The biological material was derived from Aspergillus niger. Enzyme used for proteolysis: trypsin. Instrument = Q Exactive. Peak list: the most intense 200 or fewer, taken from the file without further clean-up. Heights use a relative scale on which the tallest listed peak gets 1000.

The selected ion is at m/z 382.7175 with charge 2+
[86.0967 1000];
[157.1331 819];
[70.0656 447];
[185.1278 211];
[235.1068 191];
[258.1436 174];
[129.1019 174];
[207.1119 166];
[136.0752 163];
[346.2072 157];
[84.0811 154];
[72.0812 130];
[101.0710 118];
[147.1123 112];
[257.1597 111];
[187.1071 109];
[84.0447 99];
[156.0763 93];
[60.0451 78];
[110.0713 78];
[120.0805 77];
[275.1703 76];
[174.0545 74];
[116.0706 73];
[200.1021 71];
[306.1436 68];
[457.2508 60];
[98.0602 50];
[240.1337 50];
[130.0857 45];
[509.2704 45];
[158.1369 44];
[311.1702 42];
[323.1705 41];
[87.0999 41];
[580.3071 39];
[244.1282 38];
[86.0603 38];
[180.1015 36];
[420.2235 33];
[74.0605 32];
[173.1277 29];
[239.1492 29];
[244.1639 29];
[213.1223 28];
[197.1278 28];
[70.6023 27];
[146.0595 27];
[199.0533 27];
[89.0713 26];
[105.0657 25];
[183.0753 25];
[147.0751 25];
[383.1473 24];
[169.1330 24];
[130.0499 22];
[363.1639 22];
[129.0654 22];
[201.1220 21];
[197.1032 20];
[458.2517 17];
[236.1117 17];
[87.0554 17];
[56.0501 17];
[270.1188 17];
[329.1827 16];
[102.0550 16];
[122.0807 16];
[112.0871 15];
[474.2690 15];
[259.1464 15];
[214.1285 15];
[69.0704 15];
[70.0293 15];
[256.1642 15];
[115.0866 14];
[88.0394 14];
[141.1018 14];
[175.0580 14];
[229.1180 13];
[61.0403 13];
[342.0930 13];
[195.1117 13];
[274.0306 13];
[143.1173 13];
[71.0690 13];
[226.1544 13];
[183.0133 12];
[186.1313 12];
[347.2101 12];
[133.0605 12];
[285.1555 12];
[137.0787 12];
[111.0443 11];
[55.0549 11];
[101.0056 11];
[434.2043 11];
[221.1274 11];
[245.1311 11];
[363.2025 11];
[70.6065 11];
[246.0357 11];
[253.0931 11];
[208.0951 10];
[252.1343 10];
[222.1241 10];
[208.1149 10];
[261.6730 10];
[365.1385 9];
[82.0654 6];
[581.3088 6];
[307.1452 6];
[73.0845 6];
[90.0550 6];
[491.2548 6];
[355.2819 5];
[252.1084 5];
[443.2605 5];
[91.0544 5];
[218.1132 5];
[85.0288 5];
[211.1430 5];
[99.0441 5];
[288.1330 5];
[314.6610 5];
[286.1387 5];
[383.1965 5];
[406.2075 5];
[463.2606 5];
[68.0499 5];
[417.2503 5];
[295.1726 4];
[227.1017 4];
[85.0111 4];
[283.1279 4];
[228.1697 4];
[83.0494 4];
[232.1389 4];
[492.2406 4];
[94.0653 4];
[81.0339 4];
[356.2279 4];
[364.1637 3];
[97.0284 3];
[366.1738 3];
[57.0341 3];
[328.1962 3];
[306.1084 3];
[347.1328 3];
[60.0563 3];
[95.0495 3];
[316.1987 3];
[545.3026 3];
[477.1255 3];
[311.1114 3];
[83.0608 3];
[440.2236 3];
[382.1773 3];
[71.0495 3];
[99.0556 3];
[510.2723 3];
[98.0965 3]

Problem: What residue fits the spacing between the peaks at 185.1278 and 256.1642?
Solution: The observed gap, 71.0364, agrees with the residue mass of alanine (A), 71.0371.

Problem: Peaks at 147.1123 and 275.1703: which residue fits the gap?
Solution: The residue mass of glutamine (Q) is 128.0586, which matches the gap of 128.0580.

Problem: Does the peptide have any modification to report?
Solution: Modifications to report: none.

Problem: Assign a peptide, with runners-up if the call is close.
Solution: ALAYAQK [strong]

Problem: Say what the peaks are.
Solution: [(84.0447, "imm. Q-NH3"), (84.0811, "imm. K-NH3"), (86.0967, "imm. L/I"), (87.0999, "imm. L/I isotope"), (101.0710, "imm. Q"), (129.1019, "y1-H2O"), (130.0857, "y1-NH3"), (136.0752, "imm. Y"), (137.0787, "imm. Y isotope"), (147.1123, "y1"), (157.1331, "a2"), (158.1369, "a2 isotope"), (185.1278, "b2"), (186.1313, "b2 isotope"), (200.1021, "int(AQ)"), (207.1119, "int(AY-CO)"), (208.1149, "int(AY-CO) isotope"), (228.1697, "a3"), (235.1068, "int(AY)"), (236.1117, "int(AY) isotope"), (256.1642, "b3"), (257.1597, "y2-H2O"), (258.1436, "y2-NH3"), (259.1464, "y2-NH3 isotope"), (275.1703, "y2"), (306.1436, "int(AYA)"), (307.1452, "int(AYA) isotope"), (328.1962, "y3-H2O"), (329.1827, "y3-NH3"), (346.2072, "y3"), (347.2101, "y3 isotope"), (363.1639, "int(YAQ)"), (364.1637, "int(YAQ) isotope"), (434.2043, "int(AYAQ)"), (492.2406, "y4-NH3"), (509.2704, "y4"), (510.2723, "y4 isotope"), (580.3071, "y5"), (581.3088, "y5 isotope")]

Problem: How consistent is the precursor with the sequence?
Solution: The expected m/z is 382.7187, making the error -3.1 ppm.

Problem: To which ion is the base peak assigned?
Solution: Ion imm. L/I is the peak at m/z 86.0967: the immonium ion of leucine or isoleucine.

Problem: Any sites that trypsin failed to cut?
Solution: None present.

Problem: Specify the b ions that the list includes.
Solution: b2 and b3.